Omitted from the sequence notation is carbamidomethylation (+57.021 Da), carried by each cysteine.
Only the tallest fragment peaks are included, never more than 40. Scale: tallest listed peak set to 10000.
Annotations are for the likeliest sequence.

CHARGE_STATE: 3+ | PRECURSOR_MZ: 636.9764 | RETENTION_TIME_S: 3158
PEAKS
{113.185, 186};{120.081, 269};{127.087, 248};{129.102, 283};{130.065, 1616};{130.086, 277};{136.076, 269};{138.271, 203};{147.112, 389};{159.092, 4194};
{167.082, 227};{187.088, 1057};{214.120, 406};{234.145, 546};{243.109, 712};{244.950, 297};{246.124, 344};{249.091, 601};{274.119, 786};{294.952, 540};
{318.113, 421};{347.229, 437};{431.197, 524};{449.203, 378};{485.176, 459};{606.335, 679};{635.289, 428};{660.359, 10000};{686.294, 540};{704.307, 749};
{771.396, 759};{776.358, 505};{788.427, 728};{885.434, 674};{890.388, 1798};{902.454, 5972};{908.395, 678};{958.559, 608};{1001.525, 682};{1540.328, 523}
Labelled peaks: 147.112: y1 | 234.145: y2 | 347.229: y3 | 660.359: y6 | 788.427: y7 | 902.454: y8 | 1001.525: y9 | 249.091: b2 | 449.203: b4 | 635.289: b5 | 908.395: b7 | 129.102: y1-H2O | 130.086: y1-NH3 | 771.396: y7-NH3 | 885.434: y8-NH3 | 318.113: b3-H2O | 431.197: b4-H2O | 704.307: b6-H2O | 890.388: b7-H2O | 214.120: int VN | 243.109: int NQ | 246.124: int WS-CO | 274.119: int WS | 159.092: W immonium
Ranking:
1) TM(ox)SLWSWVNQPSELSK, probability 0.99
Modified residues: oxidation on M2
Explained intensity: 80%
Bonds covered: 10 of 15
From protein: Myotubularin-related protein 9 (MTMR9, Q96QG7)
Organism: Homo sapiens
Stretches of unproven order: T1-M2, S3-L4, S6-W7, P11-E13

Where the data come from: Sample: Homo sapiens. Proteins were digested with trypsin. These are HCD spectra.